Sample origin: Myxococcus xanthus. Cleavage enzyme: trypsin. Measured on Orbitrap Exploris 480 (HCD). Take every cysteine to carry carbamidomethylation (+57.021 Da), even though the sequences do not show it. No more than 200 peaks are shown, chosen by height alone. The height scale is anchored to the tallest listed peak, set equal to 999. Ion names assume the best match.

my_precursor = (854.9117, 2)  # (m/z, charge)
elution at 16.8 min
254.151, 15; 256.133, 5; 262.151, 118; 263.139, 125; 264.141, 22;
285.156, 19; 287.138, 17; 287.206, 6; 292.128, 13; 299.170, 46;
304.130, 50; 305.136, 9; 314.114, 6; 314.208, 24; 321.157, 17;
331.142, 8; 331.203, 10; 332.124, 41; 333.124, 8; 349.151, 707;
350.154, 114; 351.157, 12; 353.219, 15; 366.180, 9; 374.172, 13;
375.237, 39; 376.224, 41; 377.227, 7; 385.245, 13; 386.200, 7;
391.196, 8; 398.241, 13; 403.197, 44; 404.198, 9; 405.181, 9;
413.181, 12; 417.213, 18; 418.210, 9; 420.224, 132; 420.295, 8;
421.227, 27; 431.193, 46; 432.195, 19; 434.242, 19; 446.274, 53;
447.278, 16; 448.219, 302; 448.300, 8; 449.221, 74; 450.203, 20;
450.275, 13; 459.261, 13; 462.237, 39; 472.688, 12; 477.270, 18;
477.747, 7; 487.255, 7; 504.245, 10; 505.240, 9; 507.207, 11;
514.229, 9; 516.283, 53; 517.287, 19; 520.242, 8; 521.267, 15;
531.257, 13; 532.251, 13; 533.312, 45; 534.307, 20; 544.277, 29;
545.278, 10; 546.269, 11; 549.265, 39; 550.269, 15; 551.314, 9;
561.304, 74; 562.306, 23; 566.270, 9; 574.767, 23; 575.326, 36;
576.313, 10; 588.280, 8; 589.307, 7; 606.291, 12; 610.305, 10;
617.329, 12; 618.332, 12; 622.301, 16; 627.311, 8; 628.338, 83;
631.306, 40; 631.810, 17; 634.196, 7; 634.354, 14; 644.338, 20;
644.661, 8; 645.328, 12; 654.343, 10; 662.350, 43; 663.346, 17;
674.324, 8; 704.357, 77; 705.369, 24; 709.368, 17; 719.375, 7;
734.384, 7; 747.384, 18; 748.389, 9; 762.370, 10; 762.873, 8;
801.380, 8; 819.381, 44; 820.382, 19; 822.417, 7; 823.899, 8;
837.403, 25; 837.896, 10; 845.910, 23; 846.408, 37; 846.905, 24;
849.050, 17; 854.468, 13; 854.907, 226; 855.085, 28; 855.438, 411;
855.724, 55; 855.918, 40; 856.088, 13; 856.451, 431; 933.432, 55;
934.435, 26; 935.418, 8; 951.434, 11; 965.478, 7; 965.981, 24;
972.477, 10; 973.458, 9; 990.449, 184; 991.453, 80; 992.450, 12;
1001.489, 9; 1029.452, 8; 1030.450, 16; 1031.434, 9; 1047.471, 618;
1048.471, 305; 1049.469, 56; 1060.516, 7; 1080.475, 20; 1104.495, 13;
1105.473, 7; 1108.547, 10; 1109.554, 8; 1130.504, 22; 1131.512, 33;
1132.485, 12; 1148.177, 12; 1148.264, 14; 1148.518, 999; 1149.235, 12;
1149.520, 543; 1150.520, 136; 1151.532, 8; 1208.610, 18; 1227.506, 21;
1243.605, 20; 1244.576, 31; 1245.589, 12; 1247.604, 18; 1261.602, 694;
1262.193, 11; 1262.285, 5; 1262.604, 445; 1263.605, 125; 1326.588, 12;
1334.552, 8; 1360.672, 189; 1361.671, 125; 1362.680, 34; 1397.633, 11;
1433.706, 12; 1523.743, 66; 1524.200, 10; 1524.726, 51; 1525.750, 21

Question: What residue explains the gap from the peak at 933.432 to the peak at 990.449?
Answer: Observed difference: 57.017. Matching residue: glycine (G). Residue mass: 57.021.

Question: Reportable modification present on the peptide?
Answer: Negative.

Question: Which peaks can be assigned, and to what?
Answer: 262.15 y2 | 375.24 y3 | 446.27 y4 | 704.36 y6 | 819.38 y7 | 933.43 y8 | 990.45 y9 | 1047.47 y10 | 1148.52 y11 | 574.77 y11 2+ | 1261.60 y12 | 631.31 y12 2+ | 1360.67 y13 | 1523.74 y14 | 762.37 y14 2+ | 349.15 b3 | 448.22 b4 | 561.30 b5 | 662.35 b6 | 719.38 b7 | 801.38 y7-H2O | 1029.45 y10-H2O | 1030.45 y10-NH3 | 1130.50 y11-H2O | 1244.58 y12-NH3 | 622.30 y12-H2O 2+ | 331.14 b3-H2O | 332.12 b3-NH3 | 431.19 b4-NH3 | 544.28 b5-NH3 | 644.34 b6-H2O | 645.33 b6-NH3 | 321.16 a3 | 420.22 a4 | 533.31 a5 | 634.35 a6 | 845.91 precursor-H2O 2+ | 854.91 precursor 2+ | 263.14 internal-YV | 292.13 internal-QY | 314.21 internal-VIT | 376.22 internal-YVI | 391.20 internal-QYV | 477.27 internal-YVIT | 264.14 internal-YV iso1 | 333.12 b3-NH3 iso1 | 350.15 b3 iso1 | 351.16 b3 iso2 | 377.23 internal-YVI iso1 | 421.23 a4 iso1 | 432.20 b4-NH3 iso1 | 447.28 y4 iso1 | 449.22 b4 iso1 | 545.28 b5-NH3 iso1 | 562.31 b5 iso1 | 631.81 y12 2+ iso1 | 762.87 y14 2+ iso1 | 820.38 y7 iso1 | 846.41 precursor-H2O 2+ iso1 | 846.91 precursor-H2O 2+ iso2 | 934.44 y8 iso1 | 991.45 y9 iso1 | 992.45 y9 iso2 | 1048.47 y10 iso1 | 1049.47 y10 iso2 | 1149.52 y11 iso1 | 1150.52 y11 iso2 | 1151.53 y11 iso3 | 1245.59 y12-NH3 iso1 | 1262.60 y12 iso1 | 1263.61 y12 iso2 | 1361.67 y13 iso1 | 1362.68 y13 iso2

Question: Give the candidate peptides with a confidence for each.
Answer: GQYVITGGNDEEAISR
Assignment confidence: 0.99
Competing matches: nothing close

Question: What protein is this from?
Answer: Fumarate hydratase class I (BHS09_15295, A0AAE6FZK5), residues 140 to 155; the same sequence is also encoded elsewhere (other genes: 1).

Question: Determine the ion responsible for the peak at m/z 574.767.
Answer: The peak at m/z 574.767 belongs to y11 2+, i.e. the last 11 residues (TGGNDEEAISR), charge 2+.

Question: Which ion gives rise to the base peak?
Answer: m/z 1148.518 is due to y11, that is, the last 11 residues (TGGNDEEAISR), charge 1+.